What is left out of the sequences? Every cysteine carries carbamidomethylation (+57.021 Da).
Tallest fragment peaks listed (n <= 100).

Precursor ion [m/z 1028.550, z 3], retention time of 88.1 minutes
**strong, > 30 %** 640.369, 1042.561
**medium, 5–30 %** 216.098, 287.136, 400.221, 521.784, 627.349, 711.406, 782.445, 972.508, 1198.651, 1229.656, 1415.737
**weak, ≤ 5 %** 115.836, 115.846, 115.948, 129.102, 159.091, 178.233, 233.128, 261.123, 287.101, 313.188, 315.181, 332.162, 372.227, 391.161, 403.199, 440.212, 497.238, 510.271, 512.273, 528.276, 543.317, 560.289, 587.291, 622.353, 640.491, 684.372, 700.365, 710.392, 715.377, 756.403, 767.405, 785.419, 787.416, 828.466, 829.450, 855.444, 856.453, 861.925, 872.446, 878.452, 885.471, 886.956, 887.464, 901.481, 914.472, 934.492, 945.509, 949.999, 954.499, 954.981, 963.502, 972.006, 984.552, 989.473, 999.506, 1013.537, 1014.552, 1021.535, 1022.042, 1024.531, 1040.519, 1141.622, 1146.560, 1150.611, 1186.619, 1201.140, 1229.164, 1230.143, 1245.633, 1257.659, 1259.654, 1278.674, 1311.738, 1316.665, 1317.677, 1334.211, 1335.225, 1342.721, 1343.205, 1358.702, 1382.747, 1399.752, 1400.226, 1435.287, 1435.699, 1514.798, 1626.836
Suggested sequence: SQAIQVGTSWKPVDQFLGVPYAAPPLGEK - 99%
PTMs: none | Chemical formula: C143H219N35O41 | Theoretical neutral mass: 3082.6128 Da | Matched intensity: 73% | Backbone bonds with an ion: 19 of 28 | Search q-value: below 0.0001 | Measured neutral mass: 3082.628 Da | Residues the ladder does not order: S1-Q2, W10-K11, P12-V13, D14-F16, P25-K29
Labelled peaks: 129.102 -> y1-H2O, 159.091 -> imm(W), 216.098 -> b2, 233.128 -> internal PY-CO, 261.123 -> internal PY, 287.136 -> b3, 313.188 -> internal QAI, 315.181 -> internal WK, 332.162 -> internal PYA, 372.227 -> a4, 391.161 -> internal DQF, 400.221 -> b4, 403.199 -> internal PYAA, 440.212 -> internal PVDQ, 510.271 -> b5-H2O, 521.784 -> y10(2+), 528.276 -> b5, 543.317 -> y5, 622.353 -> y6-H2O, 627.349 -> b6, 640.369 -> y6, 684.372 -> b7, 700.365 -> internal PVDQFL, 711.406 -> y7, 767.405 -> b8-H2O, 782.445 -> y8, 785.419 -> b8, 872.446 -> b9, 878.452 -> b16-NH3(2+), 886.956 -> b16(2+), 887.464 -> b16(2+) iso1, 934.492 -> b17-H2O(2+), 945.509 -> y9, 963.502 -> b18-NH3(2+), 972.006 -> b18(2+), 972.508 -> b18(2+) iso1, 1021.535 -> b19(2+), 1022.042 -> b19(2+) iso1, 1040.519 -> b10-H2O, 1042.561 -> y10, 1141.622 -> y11, 1186.619 -> b11, 1198.651 -> y12, 1278.674 -> y24(2+), 1311.738 -> y13, 1334.211 -> y25-NH3(2+), 1342.721 -> y25(2+), 1382.747 -> b13

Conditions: The digest was prepared with trypsin. Precursors were fragmented using HCD; instrument: Orbitrap Fusion Lumos.